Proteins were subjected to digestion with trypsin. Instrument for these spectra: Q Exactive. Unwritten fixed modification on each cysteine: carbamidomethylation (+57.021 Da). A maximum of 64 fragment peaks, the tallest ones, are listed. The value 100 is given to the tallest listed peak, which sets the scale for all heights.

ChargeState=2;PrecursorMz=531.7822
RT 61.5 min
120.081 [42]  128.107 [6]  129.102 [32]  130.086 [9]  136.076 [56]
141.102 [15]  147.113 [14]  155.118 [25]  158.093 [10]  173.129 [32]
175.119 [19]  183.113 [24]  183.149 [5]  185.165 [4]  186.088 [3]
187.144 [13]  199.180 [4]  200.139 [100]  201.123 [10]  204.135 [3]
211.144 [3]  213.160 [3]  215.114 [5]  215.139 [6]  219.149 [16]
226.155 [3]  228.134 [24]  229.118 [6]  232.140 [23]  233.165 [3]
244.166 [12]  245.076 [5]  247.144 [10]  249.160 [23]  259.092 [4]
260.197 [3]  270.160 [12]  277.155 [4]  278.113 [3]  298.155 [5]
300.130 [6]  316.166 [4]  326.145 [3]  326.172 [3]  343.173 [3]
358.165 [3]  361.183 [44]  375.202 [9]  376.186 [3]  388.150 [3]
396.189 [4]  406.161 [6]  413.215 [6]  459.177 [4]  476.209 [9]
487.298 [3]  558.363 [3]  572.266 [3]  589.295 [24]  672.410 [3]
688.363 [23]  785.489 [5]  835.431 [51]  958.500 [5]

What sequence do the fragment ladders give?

The 2+ precursor ion, m/z 531.7822, has neutral mass 1061.550 Da.

With water plus a proton (19.018) as the starting point, the y ladder from the C-terminus reads:
y1 175.119: +156.101 = R
y2 232.140: +57.021 = G
y3 361.183: +129.043 = E
y4 476.209: +115.026 = D
y5 589.295: +113.086 = L/I
y6 688.363: +99.068 = V
y7 835.431: +147.068 = F
Gap between the last y ion and the whole peptide (MH+): 227.13 = a gap (could be A + R, or L/I + N, or Q + V, in either order)

b series (read from the N-terminus; start 1.007, a proton):
b2 228.134: +227.127 = a gap (could be A + R, or L/I + N, or Q + V, in either order)
b3 375.202: +147.068 = F

Partial sequence: [227.127]FVLDEGR. Read L as L or I.

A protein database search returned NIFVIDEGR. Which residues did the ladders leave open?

NI weighs 227.127, for the gap of 227.127.
Peptide mass: 1061.551 Da (calculated).

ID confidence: very high
Annotation: 120.081 F immonium; 158.093 y1-NH3; 175.119 y1; 185.165 int(VI-CO); 200.139 a2; 201.123 int(ID-CO); 213.160 int(VI); 215.114 y2-NH3; 219.149 int(FV-CO); 228.134 b2; 229.118 int(ID); 232.140 y2; 245.076 int(DE); 247.144 int(FV); 343.173 y3-H2O; 361.183 y3; 375.202 b3; 476.209 y4; 572.266 y5-NH3; 589.295 y5; 688.363 y6; 835.431 y7